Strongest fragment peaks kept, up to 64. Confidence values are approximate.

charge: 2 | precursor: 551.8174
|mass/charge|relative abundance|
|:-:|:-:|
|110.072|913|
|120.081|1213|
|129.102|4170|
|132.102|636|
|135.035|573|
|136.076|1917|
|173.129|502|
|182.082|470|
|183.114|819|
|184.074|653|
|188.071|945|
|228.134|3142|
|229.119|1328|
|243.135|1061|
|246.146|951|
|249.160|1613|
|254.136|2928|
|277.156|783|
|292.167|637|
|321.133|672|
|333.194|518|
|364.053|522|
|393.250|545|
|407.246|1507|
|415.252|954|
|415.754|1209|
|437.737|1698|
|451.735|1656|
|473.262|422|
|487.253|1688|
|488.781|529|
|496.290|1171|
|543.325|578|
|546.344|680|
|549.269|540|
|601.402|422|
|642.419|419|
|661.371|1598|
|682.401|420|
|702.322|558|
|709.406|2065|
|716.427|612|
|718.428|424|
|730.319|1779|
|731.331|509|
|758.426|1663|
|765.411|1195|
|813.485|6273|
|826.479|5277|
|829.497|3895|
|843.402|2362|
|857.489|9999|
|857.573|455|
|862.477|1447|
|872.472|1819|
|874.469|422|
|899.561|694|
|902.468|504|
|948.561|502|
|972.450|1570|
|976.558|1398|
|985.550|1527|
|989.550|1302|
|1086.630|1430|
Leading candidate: IYLRDPVQV
Probability: 0.99
PTMs: none | Elemental formula: C51H83N13O14 | Theoretical neutral mass: 1101.6182 Da | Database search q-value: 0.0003 | Protein: Tripeptidyl-peptidase 2 (TPP2, P29144) | Position in protein: 533-541 | Protein's organism: Homo sapiens | Neutral mass: 1101.620 Da | Order taken from the database: L3-R4
Peak labels: y2 246.15 | y7 826.48 | y8 989.55 | b2 277.16 | b4 546.34 | b5 661.37 | b6 758.43 | b7 857.49 | b8 985.55 | y2-H2O 228.13 | y2-NH3 229.12 | a2 249.16 | a7 829.50 | immonium Y 136.08

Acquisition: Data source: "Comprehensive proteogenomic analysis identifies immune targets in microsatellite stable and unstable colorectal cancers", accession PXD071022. The biological source of the sample is Homo sapiens. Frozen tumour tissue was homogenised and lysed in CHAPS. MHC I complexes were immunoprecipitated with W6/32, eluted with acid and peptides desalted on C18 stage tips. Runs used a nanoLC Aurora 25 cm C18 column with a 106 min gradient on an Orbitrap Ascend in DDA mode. The sample: material: primary tumor tissue (colon); clinical group: mucinous adenocarcinoma; extract: HLA class I peptides (W6/32 immunoprecipitation). Digestion protocol: none (no protease). Note that the instrument was Orbitrap Ascend.